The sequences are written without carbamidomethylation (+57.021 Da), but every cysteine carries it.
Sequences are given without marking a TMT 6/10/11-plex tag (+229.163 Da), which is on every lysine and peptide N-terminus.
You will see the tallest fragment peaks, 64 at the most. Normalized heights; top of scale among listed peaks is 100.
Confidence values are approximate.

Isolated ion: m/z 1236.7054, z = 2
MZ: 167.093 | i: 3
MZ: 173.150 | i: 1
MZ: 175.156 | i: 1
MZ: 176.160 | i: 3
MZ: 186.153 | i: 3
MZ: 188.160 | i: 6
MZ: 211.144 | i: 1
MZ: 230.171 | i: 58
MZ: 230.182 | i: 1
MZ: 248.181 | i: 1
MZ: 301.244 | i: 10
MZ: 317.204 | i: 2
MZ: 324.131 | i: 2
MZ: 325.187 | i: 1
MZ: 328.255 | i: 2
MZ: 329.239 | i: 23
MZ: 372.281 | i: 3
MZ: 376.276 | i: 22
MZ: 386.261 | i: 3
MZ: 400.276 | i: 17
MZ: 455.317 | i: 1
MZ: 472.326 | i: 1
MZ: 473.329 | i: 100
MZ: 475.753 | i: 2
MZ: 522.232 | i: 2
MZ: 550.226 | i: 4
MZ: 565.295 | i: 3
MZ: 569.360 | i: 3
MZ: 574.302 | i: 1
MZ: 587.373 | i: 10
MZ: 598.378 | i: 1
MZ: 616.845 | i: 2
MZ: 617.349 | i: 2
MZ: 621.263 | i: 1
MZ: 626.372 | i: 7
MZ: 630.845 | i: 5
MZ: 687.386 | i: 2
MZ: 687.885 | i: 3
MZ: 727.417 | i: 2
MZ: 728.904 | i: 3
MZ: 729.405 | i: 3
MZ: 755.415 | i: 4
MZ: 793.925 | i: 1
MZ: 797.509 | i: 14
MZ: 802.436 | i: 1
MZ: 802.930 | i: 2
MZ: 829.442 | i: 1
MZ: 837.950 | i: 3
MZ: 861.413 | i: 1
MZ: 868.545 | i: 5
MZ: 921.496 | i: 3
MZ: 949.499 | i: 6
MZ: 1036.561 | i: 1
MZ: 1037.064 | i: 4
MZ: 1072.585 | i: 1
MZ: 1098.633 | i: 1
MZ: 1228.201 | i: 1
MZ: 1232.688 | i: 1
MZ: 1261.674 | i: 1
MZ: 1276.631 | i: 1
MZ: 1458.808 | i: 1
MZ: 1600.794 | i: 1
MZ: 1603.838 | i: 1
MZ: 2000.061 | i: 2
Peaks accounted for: none made
Best match: unknown
Measured neutral mass: 2471.396 Da

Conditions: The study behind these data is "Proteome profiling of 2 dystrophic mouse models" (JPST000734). The sample analysed here came from Mus musculus. Digestion protease: trypsin. Recorded with HCD fragmentation (instrument: Q Exactive).